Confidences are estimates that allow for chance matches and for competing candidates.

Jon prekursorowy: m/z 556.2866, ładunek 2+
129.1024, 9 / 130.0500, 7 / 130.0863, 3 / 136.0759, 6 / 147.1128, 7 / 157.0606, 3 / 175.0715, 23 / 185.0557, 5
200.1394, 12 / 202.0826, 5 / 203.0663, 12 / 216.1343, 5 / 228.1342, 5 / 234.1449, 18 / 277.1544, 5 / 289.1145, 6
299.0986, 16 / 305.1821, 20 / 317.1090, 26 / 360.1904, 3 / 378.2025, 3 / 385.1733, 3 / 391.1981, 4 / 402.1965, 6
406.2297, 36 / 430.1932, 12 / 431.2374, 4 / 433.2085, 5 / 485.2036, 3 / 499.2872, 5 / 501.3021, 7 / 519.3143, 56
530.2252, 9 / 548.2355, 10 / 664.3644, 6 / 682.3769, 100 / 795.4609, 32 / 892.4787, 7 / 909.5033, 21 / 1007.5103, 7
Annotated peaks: 129.1024 [y1-H2O] | 130.0863 [y1-NH3] | 136.0759 [immonium Y] | 147.1128 [y1] | 175.0715 [a2] | 185.0557 [b2-H2O] | 200.1394 [int NL-CO] | 202.0826 [int SN] | 203.0663 [b2] | 216.1343 [y2-H2O] | 228.1342 [int NL] | 234.1449 [y2] | 277.1544 [int LY] | 289.1145 [a3] | 299.0986 [b3-H2O] | 305.1821 [y3] | 317.1090 [b3] | 360.1904 [int YLT-H2O] | 378.2025 [int YLT] | 391.1981 [int NLY] | 402.1965 [a4] | 406.2297 [y4] | 430.1932 [b4] | 501.3021 [y5-H2O] | 519.3143 [y5] | 664.3644 [y6-H2O] | 682.3769 [y6] | 795.4609 [y7] | 892.4787 [y8-NH3] | 909.5033 [y8]
Rank 1: DSNLYLTASK (confidence 0.99)
Modified residues: none | Calculated monoisotopic mass: 1110.5557 Da | Precursor mass error: +2.6 ppm | Bonds covered: 8 of 9 | Protein match: Ras-related protein Rab-34 (RAB34, Q9BZG1) | Species: Homo sapiens | Measured neutral mass: 1110.559 Da

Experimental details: Taxonomy: Homo sapiens. Acquired with HCD fragmentation.